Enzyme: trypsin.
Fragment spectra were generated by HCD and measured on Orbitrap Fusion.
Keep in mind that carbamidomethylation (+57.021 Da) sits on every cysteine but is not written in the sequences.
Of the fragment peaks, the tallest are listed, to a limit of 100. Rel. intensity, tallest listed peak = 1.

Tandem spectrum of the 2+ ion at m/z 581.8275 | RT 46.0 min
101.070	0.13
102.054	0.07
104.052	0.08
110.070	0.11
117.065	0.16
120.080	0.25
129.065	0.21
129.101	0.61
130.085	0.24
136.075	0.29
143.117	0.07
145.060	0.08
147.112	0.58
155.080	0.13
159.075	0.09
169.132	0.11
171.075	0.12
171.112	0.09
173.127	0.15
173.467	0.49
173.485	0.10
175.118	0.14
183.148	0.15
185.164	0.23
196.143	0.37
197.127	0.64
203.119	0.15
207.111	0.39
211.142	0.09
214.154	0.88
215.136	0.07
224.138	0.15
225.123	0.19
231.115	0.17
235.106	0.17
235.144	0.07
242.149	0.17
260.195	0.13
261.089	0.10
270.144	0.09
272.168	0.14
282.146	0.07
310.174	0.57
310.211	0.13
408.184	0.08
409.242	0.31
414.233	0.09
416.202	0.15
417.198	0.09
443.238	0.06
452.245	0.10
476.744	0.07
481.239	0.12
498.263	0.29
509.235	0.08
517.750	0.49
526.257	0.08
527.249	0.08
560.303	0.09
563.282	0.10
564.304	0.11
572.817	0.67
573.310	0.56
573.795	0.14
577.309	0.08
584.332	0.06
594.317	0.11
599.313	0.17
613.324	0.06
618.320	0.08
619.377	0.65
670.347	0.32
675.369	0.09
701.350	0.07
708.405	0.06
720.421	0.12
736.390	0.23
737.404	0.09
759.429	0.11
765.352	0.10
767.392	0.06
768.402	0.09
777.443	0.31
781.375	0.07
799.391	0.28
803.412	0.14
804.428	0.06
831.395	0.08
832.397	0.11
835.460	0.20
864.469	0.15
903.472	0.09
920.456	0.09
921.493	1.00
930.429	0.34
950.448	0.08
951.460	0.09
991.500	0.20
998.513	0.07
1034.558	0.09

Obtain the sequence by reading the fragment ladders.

A neutral mass of 1161.640 Da follows from the precursor at m/z 581.8275 with charge 2+.

From a start of water plus a proton (19.018), the y ions read from the C-terminal end:
y1 147.112: +128.094 = K
y2 310.174: +163.062 = Y
y3 409.242: +99.068 = V
y5 619.377: +210.135 = a gap that may be L/I + P (this step gives no order)
y6 720.421: +101.044 = T
y7 777.443: +57.022 = G
y8 864.469: +87.026 = S
y9 921.493: +57.024 = G
Taking the last y ion from MH+ leaves 241.15 = a gap that may be L/I + Q (this step gives no order)

Together the steps give (241.15 Da)GSGT(210.135 Da)VYK, with each open stretch written as its mass.

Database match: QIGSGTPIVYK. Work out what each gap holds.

- QI: calculated 241.143, observed 241.15
- PI: calculated 210.137, observed 210.135
Calculated mass 1161.639 Da; observed 1161.640 Da.

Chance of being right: 99%
Annotation: 101.070 a1; 117.065 int. GS-CO; 129.101 y1-H2O; 130.085 y1-NH3; 136.075 imm. Y; 143.117 int. IG-CO; 145.060 int. GS; 147.112 y1; 159.075 int. GT; 171.112 int. IG; 183.148 int. PI-CO; 211.142 int. PI; 214.154 a2; 224.138 b2-H2O; 225.123 b2-NH3; 242.149 b2; 282.146 b3-NH3; 310.174 y2; 310.211 int. PIV; 409.242 y3; 452.245 y9-H2O²⁺; 526.257 b6-H2O; 572.817 prec-H2O²⁺; 573.310 prec-NH3²⁺; 619.377 y5; 720.421 y6; 736.390 b8-H2O; 759.429 y7-H2O; 777.443 y7; 835.460 b9-H2O; 864.469 y8; 921.493 y9; 998.513 b10-H2O